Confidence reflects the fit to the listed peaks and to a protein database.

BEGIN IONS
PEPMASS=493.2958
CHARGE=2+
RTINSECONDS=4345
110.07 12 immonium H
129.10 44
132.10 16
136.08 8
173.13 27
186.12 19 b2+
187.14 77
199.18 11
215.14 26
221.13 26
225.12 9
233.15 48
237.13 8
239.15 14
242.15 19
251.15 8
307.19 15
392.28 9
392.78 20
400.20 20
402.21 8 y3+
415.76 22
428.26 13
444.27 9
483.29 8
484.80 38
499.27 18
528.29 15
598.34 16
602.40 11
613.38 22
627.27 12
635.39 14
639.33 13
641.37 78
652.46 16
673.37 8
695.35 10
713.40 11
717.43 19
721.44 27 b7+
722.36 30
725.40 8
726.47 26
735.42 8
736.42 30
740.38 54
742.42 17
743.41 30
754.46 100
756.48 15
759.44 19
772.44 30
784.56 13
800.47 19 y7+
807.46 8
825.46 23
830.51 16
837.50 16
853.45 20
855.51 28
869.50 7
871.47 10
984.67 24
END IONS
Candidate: GKTALLHVF
Confidence: highly likely
Modifications: none; Calculated mass: 984.5757 Da; Bonds covered: 3 of 8; Residues whose order the peaks leave open: G1-K2, T3-L6, V8-F9

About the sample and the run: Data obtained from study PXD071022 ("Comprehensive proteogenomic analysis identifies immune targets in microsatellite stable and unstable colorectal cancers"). Source organism: Homo sapiens. Sample details: material: primary tumor tissue (colon); clinical group: colorectal adenocarcinoma; extract: HLA class I peptides (W6/32 immunoprecipitation). Digestion protocol: none (no protease). Source instrument: Orbitrap Ascend.